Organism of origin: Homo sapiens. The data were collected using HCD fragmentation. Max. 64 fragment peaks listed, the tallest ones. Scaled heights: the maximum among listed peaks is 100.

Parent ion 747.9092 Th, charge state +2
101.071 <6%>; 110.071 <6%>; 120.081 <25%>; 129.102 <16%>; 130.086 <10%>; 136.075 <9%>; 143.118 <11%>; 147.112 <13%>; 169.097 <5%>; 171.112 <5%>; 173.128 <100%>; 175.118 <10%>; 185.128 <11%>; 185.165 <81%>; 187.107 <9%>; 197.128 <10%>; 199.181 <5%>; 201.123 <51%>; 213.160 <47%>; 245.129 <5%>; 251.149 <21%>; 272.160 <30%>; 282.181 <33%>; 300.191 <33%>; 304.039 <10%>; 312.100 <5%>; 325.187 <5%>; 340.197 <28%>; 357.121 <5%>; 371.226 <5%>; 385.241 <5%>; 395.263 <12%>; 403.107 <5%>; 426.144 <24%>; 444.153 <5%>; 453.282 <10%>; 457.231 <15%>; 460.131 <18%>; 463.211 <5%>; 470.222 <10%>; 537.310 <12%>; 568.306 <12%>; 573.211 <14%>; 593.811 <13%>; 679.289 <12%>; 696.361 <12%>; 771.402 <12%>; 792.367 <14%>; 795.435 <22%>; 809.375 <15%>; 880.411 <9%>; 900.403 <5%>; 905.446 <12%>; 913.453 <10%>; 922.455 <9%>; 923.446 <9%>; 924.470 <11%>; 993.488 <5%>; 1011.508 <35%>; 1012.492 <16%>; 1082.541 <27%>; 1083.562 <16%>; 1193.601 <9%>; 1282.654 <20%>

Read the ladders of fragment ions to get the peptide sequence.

Precursor m/z = 747.9092, charge = 2+, neutral mass = 1493.804 Da.

Starting from water plus a proton (19.018), the y series reads from the C-terminus:
y 340.197: +321.179 = a stretch that the mass alone does not identify
y 453.282: +113.085 = L/I
y 568.306: +115.024 = D
y 696.361: +128.055 = Q
y 795.435: +99.074 = V
y 924.470: +129.035 = E
y 1011.508: +87.038 = S
y 1082.541: +71.033 = A
y 1282.654: +200.113 = a mass that would fit L/I + S, or T + V
The last y ion falls 212.16 short of MH+, which corresponds to a mass that would fit L/I + V

With a proton (1.007) as the starting point, the b ladder from the N-terminus reads:
b2 213.160: +212.153 = a mass that would fit L/I + V
b3 300.191: +87.031 = S

The complement of y 1082.541 lies 113.09 from b 300.191: L/I

So far the sequence reads [gap 212.153]SLASEVQDL[gap 321.179], with masses in place of the unread parts. L is written for L/I.

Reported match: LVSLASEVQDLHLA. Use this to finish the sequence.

The gap of 212.153 is LV, calculated 212.152.
The gap of 321.179 is HLA, calculated 321.180.
Calculated mass 1493.809 Da; observed 1493.804 Da.

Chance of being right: 0.99
Identified fragments: imm. Q (101.071); imm. H (110.071); y2-H2O (185.128); a2 (185.165); b2 (213.160); SLA internal (272.160); b3-H2O (282.181); b3 (300.191); y3 (340.197); VSLA internal (371.226); b4-H2O (395.263); y4 (453.282); y5 (568.306); y6 (696.361); y7 (795.435); y8 (924.470); y9-H2O (993.488); y9 (1011.508); y10 (1082.541); y12 (1282.654)